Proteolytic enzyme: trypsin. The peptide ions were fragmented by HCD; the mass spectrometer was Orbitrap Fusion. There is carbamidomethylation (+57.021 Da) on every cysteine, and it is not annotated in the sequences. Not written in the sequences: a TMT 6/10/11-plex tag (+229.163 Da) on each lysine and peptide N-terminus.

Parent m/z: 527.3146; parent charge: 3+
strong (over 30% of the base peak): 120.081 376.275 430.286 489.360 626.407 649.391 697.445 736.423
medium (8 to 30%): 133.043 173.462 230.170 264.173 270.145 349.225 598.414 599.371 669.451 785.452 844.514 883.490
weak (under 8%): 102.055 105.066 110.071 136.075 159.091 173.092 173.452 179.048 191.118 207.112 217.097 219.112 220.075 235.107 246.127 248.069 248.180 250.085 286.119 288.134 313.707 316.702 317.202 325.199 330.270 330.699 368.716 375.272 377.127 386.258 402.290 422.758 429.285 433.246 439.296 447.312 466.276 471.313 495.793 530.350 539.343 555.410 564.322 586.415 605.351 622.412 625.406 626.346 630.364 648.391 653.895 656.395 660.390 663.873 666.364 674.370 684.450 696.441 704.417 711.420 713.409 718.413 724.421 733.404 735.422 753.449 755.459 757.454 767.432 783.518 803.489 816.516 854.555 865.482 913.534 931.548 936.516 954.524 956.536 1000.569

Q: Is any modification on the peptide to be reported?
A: No modifications to list.

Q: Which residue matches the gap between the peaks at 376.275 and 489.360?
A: The spacing comes out at 113.085. That corresponds to leucine or isoleucine (L/I), residue mass 113.084.

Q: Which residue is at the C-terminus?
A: K (lysine).

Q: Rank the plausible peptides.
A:
1. SLPVAFSCLK (99%)

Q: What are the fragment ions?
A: y1 376.275 | y2 489.360 | y3 649.391 | y3(2+) 325.199 | y4 736.423 | y4(2+) 368.716 | y5 883.490 | y6 954.524 | b1 317.202 | b2 430.286 | b4 626.407 | b5 697.445 | b6 844.514 | b7 931.548 | y4-H2O 718.413 | y5-H2O 865.482 | y5-H2O(2+) 433.246 | y6-H2O 936.516 | b7-H2O 913.534 | a2 402.290 | a4 598.414 | a5 669.451 | a6 816.516 | AF-CO internal 191.118 | FS-CO internal 207.112 | FS-H2O internal 217.097 | AF internal 219.112 | SC-CO internal 220.075 | FS internal 235.107 | SC internal 248.069 | imm F 120.081 | imm C(cam) 133.043 | tag ion 230.170

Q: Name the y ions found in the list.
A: y1, y2, y3, y4, y5 and y6.

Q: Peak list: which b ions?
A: b1, b2, b4, b5, b6 and b7.